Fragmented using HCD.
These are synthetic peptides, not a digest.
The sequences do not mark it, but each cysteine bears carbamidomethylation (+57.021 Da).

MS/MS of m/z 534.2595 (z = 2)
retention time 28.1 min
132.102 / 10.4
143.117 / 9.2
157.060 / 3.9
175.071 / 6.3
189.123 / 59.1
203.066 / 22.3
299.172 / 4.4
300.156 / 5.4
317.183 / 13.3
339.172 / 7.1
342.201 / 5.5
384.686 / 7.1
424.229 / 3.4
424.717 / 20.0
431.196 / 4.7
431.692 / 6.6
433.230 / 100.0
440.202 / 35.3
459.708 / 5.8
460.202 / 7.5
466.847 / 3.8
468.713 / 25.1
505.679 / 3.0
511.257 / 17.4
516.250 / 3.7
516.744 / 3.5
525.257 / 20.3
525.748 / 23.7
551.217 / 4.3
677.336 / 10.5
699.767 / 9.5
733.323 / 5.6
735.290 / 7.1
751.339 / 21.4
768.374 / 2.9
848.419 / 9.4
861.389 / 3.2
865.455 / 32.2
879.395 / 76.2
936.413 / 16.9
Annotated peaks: y_1 (132.102), a_2 (175.071), y_2 (189.123), b_2 (203.066), y_3-H2O (299.172), y_3-NH3 (300.156), y_3 (317.183), y_8-H2O(2+) (424.229), y_8-NH3(2+) (424.717), b_8-H2O(2+) (431.196), b_8-NH3(2+) (431.692), y_8(2+) (433.230), b_8(2+) (440.202), b_9-H2O(2+) (459.708), b_9-NH3(2+) (460.202), b_9(2+) (468.713), prec-H2O(2+) (525.257), prec-NH3(2+) (525.748), b_5 (551.217), int(PNHSLQ) (677.336), b_7-H2O (733.323), b_7 (751.339), y_8-NH3 (848.419), b_8-H2O (861.389), y_8 (865.455), b_8 (879.395), b_9 (936.413)
Putative IDs: {"SDPNHSLQGI": "99%"}
Elemental formula: C44H70N14O17
Theoretical neutral mass: 1066.5043 Da